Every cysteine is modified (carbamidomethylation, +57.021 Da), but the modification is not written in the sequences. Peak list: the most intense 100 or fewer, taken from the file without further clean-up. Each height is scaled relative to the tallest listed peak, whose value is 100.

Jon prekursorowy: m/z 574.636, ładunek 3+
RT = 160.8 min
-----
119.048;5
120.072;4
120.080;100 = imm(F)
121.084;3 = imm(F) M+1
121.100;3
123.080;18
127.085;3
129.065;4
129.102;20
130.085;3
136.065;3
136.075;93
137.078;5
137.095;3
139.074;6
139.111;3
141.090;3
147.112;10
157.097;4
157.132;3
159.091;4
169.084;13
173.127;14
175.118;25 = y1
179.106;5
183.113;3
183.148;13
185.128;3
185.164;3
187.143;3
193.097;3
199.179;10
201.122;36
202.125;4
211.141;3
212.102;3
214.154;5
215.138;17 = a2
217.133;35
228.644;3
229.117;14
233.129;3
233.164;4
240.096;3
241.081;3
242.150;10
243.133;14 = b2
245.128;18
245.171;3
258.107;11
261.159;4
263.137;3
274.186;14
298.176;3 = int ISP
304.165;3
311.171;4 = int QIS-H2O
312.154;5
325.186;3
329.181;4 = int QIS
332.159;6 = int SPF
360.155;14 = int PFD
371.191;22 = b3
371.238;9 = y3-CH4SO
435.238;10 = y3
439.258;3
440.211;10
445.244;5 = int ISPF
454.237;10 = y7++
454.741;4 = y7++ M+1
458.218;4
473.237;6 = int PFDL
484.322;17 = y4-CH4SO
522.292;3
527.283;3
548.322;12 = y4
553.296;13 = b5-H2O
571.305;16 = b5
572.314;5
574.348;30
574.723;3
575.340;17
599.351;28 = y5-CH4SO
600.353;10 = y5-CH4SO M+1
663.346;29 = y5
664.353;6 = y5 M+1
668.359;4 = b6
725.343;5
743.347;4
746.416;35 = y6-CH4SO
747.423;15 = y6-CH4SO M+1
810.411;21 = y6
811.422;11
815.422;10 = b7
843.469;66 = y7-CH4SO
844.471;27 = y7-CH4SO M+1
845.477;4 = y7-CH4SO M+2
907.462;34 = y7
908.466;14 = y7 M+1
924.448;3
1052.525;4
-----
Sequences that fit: {"LEQISPFPFDLIM(ox)R": "98%"}
Calculated monoisotopic mass: 1720.8858 Da
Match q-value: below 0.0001
Protein: 2-oxoglutarate dehydrogenase-like, mitochondrial (Ogdhl, E9Q7L0)
Protein positions: 935-948

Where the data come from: Origin (species): Mus musculus. Experimental condition: treatment: proximity labeling with Lamp1 bait. Digestion protease: trypsin. Recorded with HCD fragmentation (instrument: Q Exactive).